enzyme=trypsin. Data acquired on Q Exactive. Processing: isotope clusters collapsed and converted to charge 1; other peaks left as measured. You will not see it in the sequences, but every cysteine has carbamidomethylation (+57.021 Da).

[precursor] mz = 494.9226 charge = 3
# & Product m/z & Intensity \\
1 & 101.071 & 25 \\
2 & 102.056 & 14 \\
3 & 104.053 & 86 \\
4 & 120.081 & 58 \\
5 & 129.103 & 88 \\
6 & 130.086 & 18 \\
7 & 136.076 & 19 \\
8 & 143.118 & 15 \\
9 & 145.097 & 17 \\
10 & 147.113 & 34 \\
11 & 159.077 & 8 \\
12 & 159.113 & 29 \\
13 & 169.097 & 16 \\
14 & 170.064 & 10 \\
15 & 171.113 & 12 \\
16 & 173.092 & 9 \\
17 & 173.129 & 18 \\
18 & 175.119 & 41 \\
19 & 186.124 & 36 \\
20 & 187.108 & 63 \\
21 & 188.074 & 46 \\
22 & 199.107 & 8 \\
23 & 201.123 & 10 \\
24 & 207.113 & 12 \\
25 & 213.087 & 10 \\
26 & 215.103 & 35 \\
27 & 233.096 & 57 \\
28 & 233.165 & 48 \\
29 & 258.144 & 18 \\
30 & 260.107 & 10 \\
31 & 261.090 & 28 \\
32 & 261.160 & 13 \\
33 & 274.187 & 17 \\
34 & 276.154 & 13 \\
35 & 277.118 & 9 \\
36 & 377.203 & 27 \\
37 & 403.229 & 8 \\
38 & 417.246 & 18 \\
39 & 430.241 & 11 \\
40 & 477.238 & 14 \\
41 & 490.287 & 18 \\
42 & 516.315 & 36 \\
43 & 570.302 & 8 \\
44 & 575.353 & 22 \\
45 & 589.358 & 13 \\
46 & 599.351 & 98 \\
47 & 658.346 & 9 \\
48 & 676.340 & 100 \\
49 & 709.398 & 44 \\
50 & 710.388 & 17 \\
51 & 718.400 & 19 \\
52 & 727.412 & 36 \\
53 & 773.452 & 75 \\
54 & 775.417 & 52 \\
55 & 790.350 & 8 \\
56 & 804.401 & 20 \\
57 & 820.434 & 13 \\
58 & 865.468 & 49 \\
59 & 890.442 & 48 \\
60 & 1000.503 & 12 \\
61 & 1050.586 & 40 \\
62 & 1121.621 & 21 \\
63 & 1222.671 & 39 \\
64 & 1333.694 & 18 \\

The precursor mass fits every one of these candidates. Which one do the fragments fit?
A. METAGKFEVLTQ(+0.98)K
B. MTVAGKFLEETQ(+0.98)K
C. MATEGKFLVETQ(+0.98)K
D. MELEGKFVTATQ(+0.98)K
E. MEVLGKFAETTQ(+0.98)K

Selected: A, METAGKFEVLTQ(+0.98)K. Series b and y, matched ions: 11 for A, 4 for B, 6 for C, 5 for D and 5 for E.

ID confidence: firm
Fragment assignments:
  129.103 y1-H2O
  104.053 Imm-M
  120.081 Imm-F
  233.096 a2
  865.468 y7
  1050.586 y9
  1222.671 y11
  147.113 y1
  261.090 b2
  377.203 y3
  1121.621 y10
  718.400 y6
  258.144 y2-H2O
  1333.694 y12-H2O
  130.086 y1-NH3
  490.287 y4
  102.056 Imm-E
  589.358 y5
  276.154 y2